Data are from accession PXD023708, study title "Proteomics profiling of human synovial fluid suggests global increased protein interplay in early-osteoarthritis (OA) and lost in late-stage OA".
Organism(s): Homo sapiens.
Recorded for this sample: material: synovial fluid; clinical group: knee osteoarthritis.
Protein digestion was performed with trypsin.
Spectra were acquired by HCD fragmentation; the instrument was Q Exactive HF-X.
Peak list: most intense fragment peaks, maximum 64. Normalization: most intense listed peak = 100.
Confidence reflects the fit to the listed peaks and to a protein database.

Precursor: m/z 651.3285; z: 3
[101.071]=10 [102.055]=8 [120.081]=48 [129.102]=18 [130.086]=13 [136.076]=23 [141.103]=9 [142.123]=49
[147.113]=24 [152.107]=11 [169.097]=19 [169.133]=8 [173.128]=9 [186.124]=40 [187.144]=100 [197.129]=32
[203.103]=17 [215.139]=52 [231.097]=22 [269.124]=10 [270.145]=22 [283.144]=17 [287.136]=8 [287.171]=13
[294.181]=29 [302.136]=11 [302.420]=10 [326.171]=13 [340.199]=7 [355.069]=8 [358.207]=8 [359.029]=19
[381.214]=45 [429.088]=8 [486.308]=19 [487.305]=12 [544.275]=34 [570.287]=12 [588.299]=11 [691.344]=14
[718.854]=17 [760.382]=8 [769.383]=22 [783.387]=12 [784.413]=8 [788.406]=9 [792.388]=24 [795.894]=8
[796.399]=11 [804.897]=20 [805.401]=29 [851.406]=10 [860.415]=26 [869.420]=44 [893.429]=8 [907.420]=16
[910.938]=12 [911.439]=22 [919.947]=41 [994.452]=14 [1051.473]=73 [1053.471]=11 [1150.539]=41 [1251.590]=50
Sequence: ITEATK[+57.0215]TVGSDTFYSFK
Match confidence: 0.90
Could also be: none close
PTMs: carbamidomethylation on K6 | Molecular formula: C88H134N20O30 | Error: +3.2 ppm | Cleavages seen: 16 of 16 | Protein match: Kininogen-1 (KNG1, P01042) | Location: 59-75 | Observed mass: 1950.964 Da | Stretches of unproven order: none
Interpreted peaks: 102.055 immonium E, 120.081 immonium F, 129.102 y1-H2O, 130.086 y1-NH3, 136.076 immonium Y, 147.113 y1, 187.144 a2, 197.129 b2-H2O, 203.103 internal-TE-CO, 215.139 b2, 231.097 internal-TE, 287.171 internal-TK[+57.0215], 294.181 y2, 302.136 internal-TEA, 326.171 b3-H2O, 340.199 internal-ATK[+57.0215]-H2O, 358.207 internal-ATK[+57.0215], 381.214 y3, 544.275 y4, 691.344 y5, 718.854 y12^2, 760.382 y13-H2O^2, 769.383 y13^2, 784.413 b7-H2O, 792.388 y6, 795.894 y14-H2O^2, 796.399 y14-H2O^2 iso1, 804.897 y14^2, 805.401 y14^2 iso1, 860.415 y15-H2O^2, 869.420 y15^2, 907.420 y7, 910.938 y16-H2O^2, 911.439 y16-NH3^2, 919.947 y16^2, 994.452 y8, 1051.473 y9, 1150.539 y10, 1251.590 y11